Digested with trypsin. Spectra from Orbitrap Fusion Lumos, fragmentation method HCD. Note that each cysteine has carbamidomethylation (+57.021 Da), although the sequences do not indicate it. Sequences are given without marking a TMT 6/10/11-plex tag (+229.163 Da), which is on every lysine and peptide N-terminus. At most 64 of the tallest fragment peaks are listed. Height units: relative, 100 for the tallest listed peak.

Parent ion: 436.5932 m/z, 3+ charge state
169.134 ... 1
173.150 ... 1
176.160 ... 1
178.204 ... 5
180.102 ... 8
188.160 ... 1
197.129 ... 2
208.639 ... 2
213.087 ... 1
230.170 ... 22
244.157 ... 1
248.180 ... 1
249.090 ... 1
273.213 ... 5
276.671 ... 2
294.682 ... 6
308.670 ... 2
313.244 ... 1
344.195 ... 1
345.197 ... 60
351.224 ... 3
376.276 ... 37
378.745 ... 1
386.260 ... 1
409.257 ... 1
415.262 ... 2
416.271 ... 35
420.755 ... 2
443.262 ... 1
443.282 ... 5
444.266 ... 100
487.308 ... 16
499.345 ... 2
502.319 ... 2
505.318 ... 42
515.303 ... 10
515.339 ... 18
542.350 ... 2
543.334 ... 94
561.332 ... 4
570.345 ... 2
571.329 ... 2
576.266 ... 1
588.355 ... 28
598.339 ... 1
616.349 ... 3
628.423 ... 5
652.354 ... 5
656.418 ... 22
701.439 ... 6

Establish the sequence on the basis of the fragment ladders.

For the precursor at m/z 436.5932 in charge state 3+, the neutral mass is 1306.758 Da.

Reading from the C-terminal end, the y series starts at water plus a proton (19.018):
y1 376.276: +357.258 = K(+229.16)
y2 505.318: +129.042 = E
y3 652.354: +147.036 = M(+15.99)
From the last y ion to the whole peptide (MH+): 655.41 = a gap that this step does not resolve

b fragments, read from the N-terminus, starting with one proton (1.007):
b1 345.197: +344.190 = D with the terminal +229.16
b2 444.266: +99.069 = V
b3 543.334: +99.068 = V
b4 656.418: +113.084 = L/I
Gap from the last b ion to MH+ - H2O: 633.34 = a gap that this step does not resolve

So the match is DVVLM(ox)EK, and its mass works out to 1306.757 Da. The ladders do not distinguish L from I.

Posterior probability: 99%
Fragment ions: whole tag 230.170 | y2-H2O²⁺ 244.157 | b1 345.197 | y1 376.276 | precursor-CH4SO³⁺ 415.262 | a2 416.271 | b2 444.266 | y2-H2O 487.308 | y2 505.318 | a3 515.339 | b3 543.334 | y3-CH4SO 588.355 | a4 628.423 | y3 652.354 | b4 656.418 | y4-CH4SO 701.439